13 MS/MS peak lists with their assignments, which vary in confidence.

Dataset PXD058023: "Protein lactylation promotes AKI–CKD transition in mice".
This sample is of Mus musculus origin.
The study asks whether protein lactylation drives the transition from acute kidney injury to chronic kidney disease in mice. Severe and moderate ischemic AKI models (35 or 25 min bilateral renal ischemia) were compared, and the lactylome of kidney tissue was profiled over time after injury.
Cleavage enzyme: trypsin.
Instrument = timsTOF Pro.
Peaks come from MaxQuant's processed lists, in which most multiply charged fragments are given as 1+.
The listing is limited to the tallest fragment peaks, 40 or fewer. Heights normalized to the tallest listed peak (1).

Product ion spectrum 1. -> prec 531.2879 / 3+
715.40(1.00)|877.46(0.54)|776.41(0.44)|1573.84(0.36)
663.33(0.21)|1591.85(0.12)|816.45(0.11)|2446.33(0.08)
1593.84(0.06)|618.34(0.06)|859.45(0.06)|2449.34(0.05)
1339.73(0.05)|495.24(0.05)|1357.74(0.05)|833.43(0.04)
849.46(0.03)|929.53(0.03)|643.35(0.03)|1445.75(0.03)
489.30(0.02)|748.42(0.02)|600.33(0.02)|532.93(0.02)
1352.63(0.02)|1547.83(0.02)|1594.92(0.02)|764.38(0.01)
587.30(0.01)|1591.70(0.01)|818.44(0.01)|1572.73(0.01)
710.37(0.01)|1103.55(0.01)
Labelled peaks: y3 (489.30), y4 (618.34), y5 (715.40), y6 (816.45), y7 (929.53), y11 (1357.74), b4 (495.24), b6 (663.33), b7 (776.41), b8 (877.46), b10 (1103.55), b12 (1445.75), y4-H2O (600.33), y11-H2O (1339.73), b8-H2O (859.45), a7 (748.42), a8 (849.46), precursor (1591.85), int PYPALT (643.35)
Candidates, best first:
1. PHPYPALTPEQK[hydroxyisobutyryl]K (very likely, 90%)
Elemental formula: C74H114N18O21 | Cleavages seen: 8 of 12 | Neutral mass: 1590.842 Da

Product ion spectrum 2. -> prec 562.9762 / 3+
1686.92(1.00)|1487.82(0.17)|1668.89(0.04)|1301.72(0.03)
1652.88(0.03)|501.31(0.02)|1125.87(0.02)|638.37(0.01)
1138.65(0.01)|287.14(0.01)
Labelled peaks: y5 (501.31), y6 (638.37), y10 (1138.65), y11 (1301.72), y13 (1487.82), b3 (287.14), precursor (1686.92)
Candidates, best first:
1. AQSVYHLHIHVLGGR (very likely, 90%)
Elemental formula: C76H119N25O19 | Cleavages seen: 6 of 14 | Neutral mass: 1685.907 Da | Specificity: one end was not made by the enzyme

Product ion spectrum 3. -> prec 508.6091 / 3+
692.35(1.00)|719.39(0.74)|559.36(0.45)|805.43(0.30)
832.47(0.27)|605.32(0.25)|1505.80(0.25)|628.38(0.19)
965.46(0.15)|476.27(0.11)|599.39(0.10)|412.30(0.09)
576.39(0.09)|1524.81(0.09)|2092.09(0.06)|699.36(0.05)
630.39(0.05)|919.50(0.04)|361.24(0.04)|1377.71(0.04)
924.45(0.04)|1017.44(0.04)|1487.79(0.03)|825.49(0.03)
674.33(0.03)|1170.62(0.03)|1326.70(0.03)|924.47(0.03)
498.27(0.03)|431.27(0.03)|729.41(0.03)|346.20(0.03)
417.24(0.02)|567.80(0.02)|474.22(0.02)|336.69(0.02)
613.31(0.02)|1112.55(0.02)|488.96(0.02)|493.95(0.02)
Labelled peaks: y2 (361.24), y3 (476.27), y4 (605.32), y5 (692.35), y6 (805.43), y7 (965.46), y9(2+) (613.31), b4 (412.30), b5 (559.36), b6 (719.39), b7 (832.47), b8 (919.50), b11 (1377.71), y5-H2O (674.33), int AVLF (431.27)
Candidates, best first:
1. KAVLFC[Carbamidomethyl]LSEDK[hydroxyisobutyryl]K (very likely, 85%)
Elemental formula: C68H114N16O21S | Cleavages seen: 9 of 11 | Neutral mass: 1522.805 Da

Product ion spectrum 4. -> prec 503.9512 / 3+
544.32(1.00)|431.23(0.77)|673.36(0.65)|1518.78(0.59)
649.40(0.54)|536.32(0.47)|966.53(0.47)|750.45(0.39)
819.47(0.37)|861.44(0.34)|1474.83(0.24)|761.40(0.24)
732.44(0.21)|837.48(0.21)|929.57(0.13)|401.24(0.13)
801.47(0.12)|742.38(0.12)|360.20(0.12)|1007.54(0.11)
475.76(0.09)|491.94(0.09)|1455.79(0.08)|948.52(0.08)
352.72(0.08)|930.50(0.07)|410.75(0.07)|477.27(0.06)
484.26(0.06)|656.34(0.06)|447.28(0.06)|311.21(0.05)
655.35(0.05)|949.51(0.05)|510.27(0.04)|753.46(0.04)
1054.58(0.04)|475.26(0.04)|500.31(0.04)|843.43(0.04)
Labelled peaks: y3 (360.20), y4 (431.23), y5 (544.32), y6 (673.36), y8 (861.44), b4 (536.32), b5 (649.40), b6 (750.45), b7 (837.48), b8 (966.53), y6-H2O (655.35), y6-NH3 (656.34), y7-H2O (742.38), y8-H2O (843.43), b3-H2O (447.28), b6-H2O (732.44), b7-H2O (819.47), b8-H2O (948.52), b8-NH3 (949.51), int K[hydroxyisobutyryl]ALT (500.31)
Candidates, best first:
1. HLK[hydroxyisobutyryl]ALTSELANAR (very likely, 90%)
Elemental formula: C65H112N20O21 | Cleavages seen: 7 of 12 | Neutral mass: 1508.832 Da

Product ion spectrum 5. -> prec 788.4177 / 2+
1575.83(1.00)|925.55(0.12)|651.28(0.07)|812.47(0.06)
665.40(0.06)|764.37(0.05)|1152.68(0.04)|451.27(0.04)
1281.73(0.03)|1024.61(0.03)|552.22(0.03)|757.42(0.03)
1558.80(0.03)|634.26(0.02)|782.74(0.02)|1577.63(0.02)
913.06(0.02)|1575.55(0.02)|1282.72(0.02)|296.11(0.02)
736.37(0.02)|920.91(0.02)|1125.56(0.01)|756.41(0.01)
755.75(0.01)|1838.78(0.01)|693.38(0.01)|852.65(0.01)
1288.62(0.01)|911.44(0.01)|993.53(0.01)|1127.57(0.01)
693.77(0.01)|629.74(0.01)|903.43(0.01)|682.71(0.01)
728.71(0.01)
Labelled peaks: y3 (451.27), y4 (665.40), y5 (812.47), y6 (925.55), y7 (1024.61), y8 (1152.68), y9 (1281.73), b4 (552.22), b5 (651.28), b6 (764.37), b7 (911.44), b8 (1125.56), b9 (1288.62), b5-NH3 (634.26), a6 (736.37), precursor (1575.83)
Candidates, best first:
1. FM[Oxidation]EQVIFK[hydroxyisobutyryl]YLR (very likely, 90%)
Elemental formula: C75H114N16O19S | Cleavages seen: 8 of 10 | Neutral mass: 1574.821 Da

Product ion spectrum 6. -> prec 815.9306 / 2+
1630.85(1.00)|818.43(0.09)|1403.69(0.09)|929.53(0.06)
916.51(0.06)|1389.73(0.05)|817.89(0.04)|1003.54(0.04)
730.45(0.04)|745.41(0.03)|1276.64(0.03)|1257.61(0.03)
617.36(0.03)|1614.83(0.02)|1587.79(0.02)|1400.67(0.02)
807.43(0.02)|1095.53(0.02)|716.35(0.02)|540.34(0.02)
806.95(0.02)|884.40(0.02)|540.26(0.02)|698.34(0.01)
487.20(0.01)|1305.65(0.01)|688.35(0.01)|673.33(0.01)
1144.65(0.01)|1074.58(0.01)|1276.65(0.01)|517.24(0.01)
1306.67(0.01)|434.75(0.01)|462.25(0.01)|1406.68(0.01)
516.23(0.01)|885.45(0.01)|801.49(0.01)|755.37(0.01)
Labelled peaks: y4 (617.36), y5 (730.45), y6 (801.49), y7 (916.51), y8 (1003.54), y9 (1074.58), b5-NH3 (540.26), b7-NH3 (698.34), b9-NH3 (884.40), precursor-NH3(2+) (807.43)
Candidates, best first:
1. ELISNASDALEK[Lactyl]LR (toss-up, 40%)
Neutral mass: 1629.847 Da

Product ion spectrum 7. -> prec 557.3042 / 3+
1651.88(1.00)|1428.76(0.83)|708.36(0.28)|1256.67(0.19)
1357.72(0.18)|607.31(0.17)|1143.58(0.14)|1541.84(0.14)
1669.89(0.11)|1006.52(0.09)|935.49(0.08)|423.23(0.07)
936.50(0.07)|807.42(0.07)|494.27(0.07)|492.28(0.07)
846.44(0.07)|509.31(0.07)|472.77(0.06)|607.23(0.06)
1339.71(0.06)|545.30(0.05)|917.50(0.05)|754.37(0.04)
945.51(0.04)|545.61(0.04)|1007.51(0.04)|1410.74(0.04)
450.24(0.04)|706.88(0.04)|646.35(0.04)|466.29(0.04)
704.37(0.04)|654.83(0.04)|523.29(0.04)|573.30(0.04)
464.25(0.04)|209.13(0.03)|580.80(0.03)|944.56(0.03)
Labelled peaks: y3 (492.28), y4 (607.31), y5 (708.36), y6 (807.42), y7 (935.49), y8 (1006.52), y9 (1143.58), y10 (1256.67), y11 (1357.72), y12 (1428.76), y13 (1541.84), y11-H2O (1339.71), y12-H2O (1410.74), b5-H2O (509.31), b8-NH3 (846.44), b8-H2O(2+) (423.23), b9-NH3 (945.51), b9-H2O(2+) (472.77), b10-H2O(2+) (523.29), precursor (1669.89), int LHAQ (450.24)
Candidates, best first:
1. QIATLHAQVTDMK[hydroxyisobutyryl]K (very likely, 90%)
Elemental formula: C72H124N20O23S | Cleavages seen: 11 of 13 | Neutral mass: 1668.891 Da

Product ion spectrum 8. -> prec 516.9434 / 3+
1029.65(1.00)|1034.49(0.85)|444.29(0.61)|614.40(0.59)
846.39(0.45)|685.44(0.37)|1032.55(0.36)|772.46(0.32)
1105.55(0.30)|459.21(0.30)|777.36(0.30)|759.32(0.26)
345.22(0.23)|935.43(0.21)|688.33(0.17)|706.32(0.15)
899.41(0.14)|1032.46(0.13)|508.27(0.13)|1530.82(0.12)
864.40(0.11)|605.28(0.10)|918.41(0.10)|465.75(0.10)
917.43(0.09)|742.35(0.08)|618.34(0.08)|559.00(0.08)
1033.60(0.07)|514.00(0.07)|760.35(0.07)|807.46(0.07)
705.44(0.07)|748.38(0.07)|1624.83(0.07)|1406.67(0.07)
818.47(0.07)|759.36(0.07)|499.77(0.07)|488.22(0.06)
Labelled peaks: none
Candidates, best first: unassigned
Neutral mass: 1547.808 Da

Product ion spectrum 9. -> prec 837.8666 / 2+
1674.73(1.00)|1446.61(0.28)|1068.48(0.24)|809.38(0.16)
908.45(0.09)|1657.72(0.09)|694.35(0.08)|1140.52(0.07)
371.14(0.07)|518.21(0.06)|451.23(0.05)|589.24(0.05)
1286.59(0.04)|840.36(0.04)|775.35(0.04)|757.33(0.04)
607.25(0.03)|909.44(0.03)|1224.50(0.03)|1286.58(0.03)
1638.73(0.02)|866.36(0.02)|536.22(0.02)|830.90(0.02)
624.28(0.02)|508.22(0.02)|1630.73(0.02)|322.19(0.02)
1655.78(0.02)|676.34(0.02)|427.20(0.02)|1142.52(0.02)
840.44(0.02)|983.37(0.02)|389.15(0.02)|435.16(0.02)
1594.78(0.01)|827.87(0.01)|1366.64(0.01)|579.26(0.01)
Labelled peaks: y2 (322.19), y3 (451.23), y5 (694.35), y6 (809.38), y7 (908.45), y8 (1068.48), y10 (1286.59), y11 (1446.61), b3 (389.15), b4 (536.22), b5 (607.25), b7 (866.36), b10 (1224.50), y5-H2O (676.34), b3-H2O (371.14), b4-H2O (518.21), b5-H2O (589.24), a4 (508.22), a5 (579.26), precursor (1674.73)
Candidates, best first:
1. EVC[Carbamidomethyl]FAC[Carbamidomethyl]VDGK[Carboxymethyl]EFR (likely, 75%)
Neutral mass: 1673.719 Da

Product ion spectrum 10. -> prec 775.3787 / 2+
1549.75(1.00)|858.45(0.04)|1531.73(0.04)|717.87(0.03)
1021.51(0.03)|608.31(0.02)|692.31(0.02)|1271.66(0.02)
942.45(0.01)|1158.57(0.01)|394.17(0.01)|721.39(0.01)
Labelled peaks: y3 (394.17), y4 (608.31), y5 (721.39), y6 (858.45), y7 (1021.51), y8 (1158.57), y9 (1271.66), y10(2+) (717.87), b5 (692.31), b7 (942.45), precursor (1549.75)
Candidates, best first:
1. DYLHYHIK[hydroxyisobutyryl]C[Carbamidomethyl]SK (very likely, 90%)
Elemental formula: C70H104N18O20S | Cleavages seen: 8 of 10 | Neutral mass: 1548.743 Da

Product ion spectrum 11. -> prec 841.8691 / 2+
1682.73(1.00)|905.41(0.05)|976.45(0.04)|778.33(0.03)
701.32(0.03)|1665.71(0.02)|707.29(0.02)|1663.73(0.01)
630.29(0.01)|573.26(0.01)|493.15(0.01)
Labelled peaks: y5 (573.26), y6 (630.29), y7 (701.32), y9 (905.41), y10 (976.45), b5 (493.15), b6 (707.29), b7 (778.33), precursor (1682.73)
Candidates, best first:
1. GSGMC[Carbamidomethyl]K[hydroxyisobutyryl]AGFAGDDAPR (toss-up, 40%)
Neutral mass: 1681.724 Da

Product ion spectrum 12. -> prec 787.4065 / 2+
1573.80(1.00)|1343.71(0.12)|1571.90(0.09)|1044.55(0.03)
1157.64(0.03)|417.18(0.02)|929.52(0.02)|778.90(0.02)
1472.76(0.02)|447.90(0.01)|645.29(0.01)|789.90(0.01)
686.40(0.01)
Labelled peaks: y6 (686.40), y8 (929.52), y9 (1044.55), y10 (1157.64), y11 (1343.71), y12 (1472.76), b3 (417.18), b5 (645.29), precursor (1573.80)
Candidates, best first:
1. TEWLDGK[Carboxymethyl]HVVFGK (likely, 75%)
Neutral mass: 1572.798 Da

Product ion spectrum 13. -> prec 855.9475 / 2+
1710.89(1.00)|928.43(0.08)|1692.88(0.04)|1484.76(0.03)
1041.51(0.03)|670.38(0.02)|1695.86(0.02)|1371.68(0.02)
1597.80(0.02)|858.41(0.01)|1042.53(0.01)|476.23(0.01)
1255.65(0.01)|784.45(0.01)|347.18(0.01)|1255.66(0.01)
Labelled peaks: y4 (476.23), y8 (928.43), y9 (1041.51), y10 (1255.65), y13 (1597.80), b5 (670.38), precursor (1710.89)
Candidates, best first:
1. LNIDK[hydroxyisobutyryl]ISEHVEEAK (toss-up, 40%)
Neutral mass: 1709.880 Da